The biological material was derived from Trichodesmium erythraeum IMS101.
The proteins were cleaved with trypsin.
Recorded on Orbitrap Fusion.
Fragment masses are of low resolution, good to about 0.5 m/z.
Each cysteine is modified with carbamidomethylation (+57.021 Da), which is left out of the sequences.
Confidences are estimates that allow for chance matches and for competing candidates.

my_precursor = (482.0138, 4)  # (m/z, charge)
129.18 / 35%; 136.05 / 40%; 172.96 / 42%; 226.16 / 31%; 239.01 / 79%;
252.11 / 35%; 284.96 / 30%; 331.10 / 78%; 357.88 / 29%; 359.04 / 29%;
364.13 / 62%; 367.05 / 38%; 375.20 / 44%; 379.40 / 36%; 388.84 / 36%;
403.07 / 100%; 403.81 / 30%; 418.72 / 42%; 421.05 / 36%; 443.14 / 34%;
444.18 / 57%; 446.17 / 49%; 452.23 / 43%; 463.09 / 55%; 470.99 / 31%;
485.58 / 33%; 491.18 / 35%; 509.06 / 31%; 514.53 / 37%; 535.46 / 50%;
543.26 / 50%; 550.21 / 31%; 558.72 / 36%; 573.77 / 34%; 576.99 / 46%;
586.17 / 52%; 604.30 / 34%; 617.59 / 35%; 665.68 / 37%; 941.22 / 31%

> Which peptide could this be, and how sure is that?
THTNKDEDKTVIVLSPK (prob. 99%)

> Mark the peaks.
226.16 y2-H2O; 239.01 b2; 331.10 y3; 444.18 y4; 470.99 b8²⁺; 535.46 b9²⁺; 543.26 y5; 550.21 y10²⁺; 586.17 b10²⁺; 941.22 b8

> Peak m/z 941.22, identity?
Assignment for m/z 941.22: b8, i.e. the first 8 residues (THTNKDED), charge 1+.

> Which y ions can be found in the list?
y3, y4, y5 and y10.

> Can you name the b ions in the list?
b2, b8, b9 and b10.